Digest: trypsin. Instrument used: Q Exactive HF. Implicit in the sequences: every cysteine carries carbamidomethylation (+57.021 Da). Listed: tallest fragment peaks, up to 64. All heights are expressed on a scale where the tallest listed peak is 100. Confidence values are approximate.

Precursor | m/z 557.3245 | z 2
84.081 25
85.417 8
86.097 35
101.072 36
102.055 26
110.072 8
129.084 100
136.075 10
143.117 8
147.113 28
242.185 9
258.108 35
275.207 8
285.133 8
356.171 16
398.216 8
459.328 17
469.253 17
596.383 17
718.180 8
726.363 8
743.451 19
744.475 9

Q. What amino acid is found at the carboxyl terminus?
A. Lysine, K.

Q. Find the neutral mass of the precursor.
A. 1112.634 Da = 2 × (m/z − 1.00728).

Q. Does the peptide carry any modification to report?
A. No, none.

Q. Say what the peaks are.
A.
84.08: K-NH3 immonium
86.10: L/I immonium
101.07: a2
102.06: E immonium
110.07: H immonium
147.11: y1
242.19: LK internal
258.11: b3
275.21: y2
285.13: FH internal
356.17: FHA internal
398.22: IFH internal
459.33: y4
469.25: IFHA internal
596.38: y5
726.36: b7
743.45: y6

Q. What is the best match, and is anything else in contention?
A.
1) GAEIFHALKK | 0.99

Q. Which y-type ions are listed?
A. y1, y2, y4, y5 and y6.

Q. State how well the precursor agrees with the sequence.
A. Error in ppm: +0.2 (calculated m/z 557.3244).

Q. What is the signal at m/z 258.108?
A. Identity of m/z 258.108: b3 - the first 3 residues (GAE), charge 1+.